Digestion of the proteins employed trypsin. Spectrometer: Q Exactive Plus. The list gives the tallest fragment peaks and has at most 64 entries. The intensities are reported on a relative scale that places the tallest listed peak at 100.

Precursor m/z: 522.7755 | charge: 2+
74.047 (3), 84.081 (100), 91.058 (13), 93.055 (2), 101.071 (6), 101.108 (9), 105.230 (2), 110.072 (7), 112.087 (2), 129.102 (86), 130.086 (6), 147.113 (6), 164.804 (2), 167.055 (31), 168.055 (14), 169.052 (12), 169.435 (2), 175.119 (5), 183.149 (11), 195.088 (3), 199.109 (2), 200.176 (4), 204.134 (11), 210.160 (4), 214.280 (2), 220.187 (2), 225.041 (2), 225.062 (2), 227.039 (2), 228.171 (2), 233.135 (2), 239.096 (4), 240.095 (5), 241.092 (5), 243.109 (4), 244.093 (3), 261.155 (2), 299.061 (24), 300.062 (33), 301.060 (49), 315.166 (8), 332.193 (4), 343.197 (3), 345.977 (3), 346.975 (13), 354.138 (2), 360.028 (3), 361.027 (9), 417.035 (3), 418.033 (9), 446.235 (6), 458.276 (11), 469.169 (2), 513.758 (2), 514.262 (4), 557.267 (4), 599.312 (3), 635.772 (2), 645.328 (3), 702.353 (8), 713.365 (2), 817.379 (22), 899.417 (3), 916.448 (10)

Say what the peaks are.
* 147.113 = y(1)
* 204.134 = y(2)
* 332.193 = y(3)
* 446.235 = y(4)
* 645.328 = y(6)
* 702.353 = y(7)
* 817.379 = y(8)
* 916.448 = y(9)
* 228.171 = b(2)
* 343.197 = b(3)
* 599.312 = b(6)
* 129.102 = y(1)-H2O
* 130.086 = y(1)-NH3
* 315.166 = y(3)-NH3
* 557.267 = y(5)-NH3
* 899.417 = y(9)-NH3
* 210.160 = b(2)-H2O
* 101.108 = a(1)
* 200.176 = a(2)
* 514.262 = precursor-NH3++
* 84.081 = imm K-NH3
* 101.071 = imm Q

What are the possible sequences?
{"KVDGAQNQGK": 0.99}

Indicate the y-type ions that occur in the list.
y1, y2, y3, y4, y6, y7, y8 and y9.

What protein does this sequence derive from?
Ribosome-binding protein 1 (RRBP1, Q28298), residues 491 to 500.

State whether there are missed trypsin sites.
1 missed: after K1.

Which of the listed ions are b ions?
b2, b3 and b6.